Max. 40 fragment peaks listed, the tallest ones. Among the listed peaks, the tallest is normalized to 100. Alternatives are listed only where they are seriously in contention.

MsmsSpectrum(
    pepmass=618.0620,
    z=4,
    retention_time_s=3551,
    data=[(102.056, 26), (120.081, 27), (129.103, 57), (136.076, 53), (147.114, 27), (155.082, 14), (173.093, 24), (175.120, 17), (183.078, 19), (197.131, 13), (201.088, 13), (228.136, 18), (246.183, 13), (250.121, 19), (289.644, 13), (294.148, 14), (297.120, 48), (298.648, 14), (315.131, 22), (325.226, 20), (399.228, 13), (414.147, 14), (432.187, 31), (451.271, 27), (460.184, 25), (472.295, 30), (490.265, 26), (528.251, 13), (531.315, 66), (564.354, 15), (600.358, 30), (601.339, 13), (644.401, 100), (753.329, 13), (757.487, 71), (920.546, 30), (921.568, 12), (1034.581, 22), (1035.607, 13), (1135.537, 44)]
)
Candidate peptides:
1. EHM[Oxidation]PIEINLLKPDDDELYLR (90%)
Modified residues: oxidation on M3 | Calculated monoisotopic mass: 2468.2257 Da | Cleavages seen: 6 of 19 | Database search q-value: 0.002 | From protein: [Pyruvate dehydrogenase (acetyl-transferring)] kinase 1, mitochondrial (PKP1, P40530) | Taxon: Saccharomyces cerevisiae | Precursor neutral mass: 2468.219 Da
Peak assignments:
y1 175.120
y3 451.271
y4 564.354
y9 1135.537
b3 414.147
b6 753.329
a1 102.056
imm(Y) 136.076

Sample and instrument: Organism: Saccharomyces cerevisiae. Experimental condition: material: mitochondria; genotype: wild type; method: Orbitrap Exploris 480, DDA positive mode. The digestion used trypsin. Fragmentation used: HCD.